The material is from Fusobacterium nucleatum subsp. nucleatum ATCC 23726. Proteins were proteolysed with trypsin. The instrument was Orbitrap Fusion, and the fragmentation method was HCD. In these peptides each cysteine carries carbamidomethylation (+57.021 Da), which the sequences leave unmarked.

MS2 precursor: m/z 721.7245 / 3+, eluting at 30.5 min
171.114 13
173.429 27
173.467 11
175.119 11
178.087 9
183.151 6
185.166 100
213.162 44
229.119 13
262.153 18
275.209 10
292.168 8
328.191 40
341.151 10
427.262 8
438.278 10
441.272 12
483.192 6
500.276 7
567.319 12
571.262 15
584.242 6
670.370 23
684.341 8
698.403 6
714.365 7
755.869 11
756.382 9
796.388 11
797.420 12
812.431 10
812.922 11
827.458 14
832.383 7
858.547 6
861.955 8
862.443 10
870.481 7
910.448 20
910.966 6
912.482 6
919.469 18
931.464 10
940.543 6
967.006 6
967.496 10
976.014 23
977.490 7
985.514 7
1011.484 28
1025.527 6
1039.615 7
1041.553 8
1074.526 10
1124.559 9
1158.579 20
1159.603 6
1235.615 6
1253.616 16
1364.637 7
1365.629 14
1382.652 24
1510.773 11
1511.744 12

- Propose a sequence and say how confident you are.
  LVIDVLKEEITNNDEYKK
Estimated probability: 99%
Other possibilities: nothing close

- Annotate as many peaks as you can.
    185.166 a2
  213.162 b2
  328.191 int VID
  1011.484 y8
  1382.652 y11
  976.014 y16 2+
  910.448 y7
  919.469 y15 2+
  1253.616 y10
  1365.629 y11-NH3
  229.119 int ID
  567.319 y4
  441.272 b4
  796.388 y6
  1510.773 y12
  755.869 y12 2+
  812.431 y13 2+
  438.278 y3
  275.209 y2
  967.496 y16-NH3 2+
  1124.559 y9
  292.168 int YK
  861.955 y14 2+
  500.276 int LKEE
  1364.637 y11-H2O
  1039.615 b9
  1235.615 y10-H2O
  910.966 y15-NH3 2+
  967.006 y16-H2O 2+